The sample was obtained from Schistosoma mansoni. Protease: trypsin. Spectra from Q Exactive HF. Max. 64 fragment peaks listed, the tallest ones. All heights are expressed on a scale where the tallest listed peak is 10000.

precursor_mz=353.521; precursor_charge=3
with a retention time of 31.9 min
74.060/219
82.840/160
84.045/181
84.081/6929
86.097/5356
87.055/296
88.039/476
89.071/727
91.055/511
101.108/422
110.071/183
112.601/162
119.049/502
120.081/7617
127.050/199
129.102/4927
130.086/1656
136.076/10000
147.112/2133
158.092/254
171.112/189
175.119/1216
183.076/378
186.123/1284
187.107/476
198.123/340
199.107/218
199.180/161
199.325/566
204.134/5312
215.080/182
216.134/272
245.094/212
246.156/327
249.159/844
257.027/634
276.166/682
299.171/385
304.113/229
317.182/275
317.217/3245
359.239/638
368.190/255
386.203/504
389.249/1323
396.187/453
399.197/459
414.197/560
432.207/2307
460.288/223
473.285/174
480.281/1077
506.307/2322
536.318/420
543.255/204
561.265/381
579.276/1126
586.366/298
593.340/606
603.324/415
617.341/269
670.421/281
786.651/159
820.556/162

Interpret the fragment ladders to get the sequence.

Charge 3+ and m/z 353.521 put the neutral mass of the precursor at 1057.541 Da.

y ions in order from the C-terminus, measured from water plus a proton (19.018):
y1 147.112: +128.094 = K
y2 204.134: +57.022 = G
y3 317.217: +113.083 = L/I
y4 480.281: +163.064 = Y
Step from the final y ion to the whole peptide (MH+): 578.27 = an open gap

b ladder as read from the N-terminus, with a proton (1.007) as the base:
b2 216.134: +215.127 = a gap (could be K + S, in either order)
b3 317.182: +101.048 = T
b4 432.207: +115.025 = D
b5 579.276: +147.069 = F

These singly charged ions give only part of the sequence: <215.127>TDFYLGK. L is written for L/I.

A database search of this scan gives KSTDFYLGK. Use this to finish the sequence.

215.127 = KS (calculated 215.127)
Total: 1057.544 Da calculated, 1057.541 Da from the precursor.

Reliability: 0.99
Ion assignments: 74.060 -> y(1)++ | 84.081 -> Imm-K-NH3 | 86.097 -> Imm-L/I | 88.039 -> Imm-D | 101.108 -> a(1) | 120.081 -> Imm-F | 129.102 -> y(1)-H2O | 130.086 -> y(1)-NH3 | 136.076 -> Imm-Y | 147.112 -> y(1) | 171.112 -> LG internal | 186.123 -> y(2)-H2O | 187.107 -> y(2)-NH3 | 198.123 -> b(2)-H2O | 199.107 -> b(2)-NH3 | 204.134 -> y(2) | 216.134 -> b(2) | 299.171 -> b(3)-H2O | 304.113 -> STD internal | 317.182 -> b(3) | 317.217 -> y(3) | 414.197 -> b(4)-H2O | 432.207 -> b(4) | 480.281 -> y(4) | 561.265 -> b(5)-H2O | 579.276 -> b(5)